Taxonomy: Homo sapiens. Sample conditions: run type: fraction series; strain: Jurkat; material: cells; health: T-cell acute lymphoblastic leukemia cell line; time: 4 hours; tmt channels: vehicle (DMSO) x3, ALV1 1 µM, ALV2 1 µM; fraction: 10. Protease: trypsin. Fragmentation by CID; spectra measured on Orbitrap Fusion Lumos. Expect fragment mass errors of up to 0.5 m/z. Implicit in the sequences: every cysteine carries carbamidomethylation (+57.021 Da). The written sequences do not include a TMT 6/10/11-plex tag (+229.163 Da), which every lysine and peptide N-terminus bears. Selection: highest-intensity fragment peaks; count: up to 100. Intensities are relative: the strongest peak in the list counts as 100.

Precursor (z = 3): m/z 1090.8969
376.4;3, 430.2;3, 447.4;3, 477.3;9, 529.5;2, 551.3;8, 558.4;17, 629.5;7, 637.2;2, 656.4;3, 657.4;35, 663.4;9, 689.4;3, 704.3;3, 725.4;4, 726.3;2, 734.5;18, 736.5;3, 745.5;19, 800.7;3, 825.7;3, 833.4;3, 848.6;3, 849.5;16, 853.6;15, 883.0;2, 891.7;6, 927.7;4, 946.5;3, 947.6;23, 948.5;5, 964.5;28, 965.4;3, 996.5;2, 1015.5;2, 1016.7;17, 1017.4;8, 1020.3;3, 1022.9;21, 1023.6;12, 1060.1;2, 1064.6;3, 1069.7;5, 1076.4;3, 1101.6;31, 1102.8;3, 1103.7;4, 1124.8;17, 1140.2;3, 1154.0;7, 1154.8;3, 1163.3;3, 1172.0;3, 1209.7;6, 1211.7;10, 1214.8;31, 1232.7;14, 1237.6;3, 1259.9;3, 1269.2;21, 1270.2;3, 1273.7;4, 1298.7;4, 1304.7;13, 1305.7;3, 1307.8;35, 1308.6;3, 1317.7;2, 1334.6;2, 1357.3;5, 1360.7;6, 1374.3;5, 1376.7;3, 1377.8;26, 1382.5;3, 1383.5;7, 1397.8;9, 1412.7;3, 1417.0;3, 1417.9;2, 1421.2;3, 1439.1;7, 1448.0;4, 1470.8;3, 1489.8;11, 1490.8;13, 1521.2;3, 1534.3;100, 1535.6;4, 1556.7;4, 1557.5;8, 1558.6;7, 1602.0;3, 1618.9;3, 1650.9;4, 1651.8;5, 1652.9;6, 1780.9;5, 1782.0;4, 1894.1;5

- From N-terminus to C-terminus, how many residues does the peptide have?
  Length: 23 residues.

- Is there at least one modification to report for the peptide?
  None.

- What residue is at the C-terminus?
  K = lysine.

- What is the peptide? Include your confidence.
  TVQVPVYSEQEYQLYLHDDAWTK - 99%

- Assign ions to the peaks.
  y1 = 376.4 | y2 = 477.3 | y3 = 663.4 | y4 = 734.5 | y5 = 849.5 | y6 = 964.5 | y7 = 1101.6 | y8 = 1214.8 | y9 = 1377.8 | y9^2 = 689.4 | y10 = 1490.8 | y11 = 1618.9 | y17^2 = 1209.7 | y19^2 = 1307.8 | y20^2 = 1357.3 | y21^2 = 1421.2 | y22^2 = 1470.8 | b2 = 430.2 | b3 = 558.4 | b4 = 657.4 | b6 = 853.6 | b7 = 1016.7 | b8 = 1103.7 | b9 = 1232.7 | b11 = 1489.8 | b11^2 = 745.5 | b12 = 1652.9 | b13 = 1780.9 | b14 = 1894.1 | b18^2 = 1211.7 | b19^2 = 1269.2 | b20^2 = 1304.7 | b21^2 = 1397.8 | y6-H2O = 946.5 | a4 = 629.5 | y6 iso1 = 965.4 | y7 iso1 = 1102.8

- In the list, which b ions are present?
  b2, b3, b4, b6, b7, b8, b9, b11, b12, b13, b14, b18, b19, b20 and b21.

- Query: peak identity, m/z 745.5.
  The peak at m/z 745.5 is b11^2: the first 11 residues (TVQVPVYSEQE), charge 2+.

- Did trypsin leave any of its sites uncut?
  No.

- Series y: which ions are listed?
  y1, y2, y3, y4, y5, y6, y7, y8, y9, y10, y11, y17, y19, y20, y21 and y22.